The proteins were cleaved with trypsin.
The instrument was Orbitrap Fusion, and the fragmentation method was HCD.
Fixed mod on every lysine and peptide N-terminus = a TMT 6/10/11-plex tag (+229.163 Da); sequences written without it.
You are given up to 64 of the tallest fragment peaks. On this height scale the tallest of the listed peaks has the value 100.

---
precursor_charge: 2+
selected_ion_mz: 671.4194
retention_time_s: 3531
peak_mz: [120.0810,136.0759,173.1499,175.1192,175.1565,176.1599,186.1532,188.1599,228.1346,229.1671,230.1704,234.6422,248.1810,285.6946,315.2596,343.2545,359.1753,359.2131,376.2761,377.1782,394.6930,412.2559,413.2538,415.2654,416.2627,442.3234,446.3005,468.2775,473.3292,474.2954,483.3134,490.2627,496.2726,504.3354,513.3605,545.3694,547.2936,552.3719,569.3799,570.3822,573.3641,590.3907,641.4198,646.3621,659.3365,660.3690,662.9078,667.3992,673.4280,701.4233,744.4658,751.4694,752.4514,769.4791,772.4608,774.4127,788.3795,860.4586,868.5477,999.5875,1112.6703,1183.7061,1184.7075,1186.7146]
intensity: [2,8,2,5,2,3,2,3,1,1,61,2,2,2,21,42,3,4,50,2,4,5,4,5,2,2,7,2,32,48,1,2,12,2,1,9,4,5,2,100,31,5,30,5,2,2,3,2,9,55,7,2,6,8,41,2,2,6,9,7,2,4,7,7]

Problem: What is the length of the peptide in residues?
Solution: A total of 8 residues.

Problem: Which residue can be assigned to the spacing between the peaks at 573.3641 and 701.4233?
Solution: Observed difference: 128.0592. Matching residue: glutamine (Q). Residue mass: 128.0586.

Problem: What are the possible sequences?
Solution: LMVQAPPK
P(correct): 99%

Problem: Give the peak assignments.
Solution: 376.2761: y1; 473.3292: y2; 570.3822: y3; 641.4198: y4; 769.4791: y5; 868.5477: y6; 999.5875: y7; 343.2545: b1; 474.2954: b2; 573.3641: b3; 701.4233: b4; 772.4608: b5; 552.3719: y3-H2O; 752.4514: y5-NH3; 315.2596: a1; 446.3005: a2; 545.3694: a3; 673.4280: a4; 744.4658: a5; 662.9078: precursor-NH3²⁺; 228.1346: VQ internal; 359.1753: MVQ internal; 230.1704: cleaved tag

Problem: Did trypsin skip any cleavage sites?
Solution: None present.

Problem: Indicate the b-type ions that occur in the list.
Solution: b1, b2, b3, b4 and b5.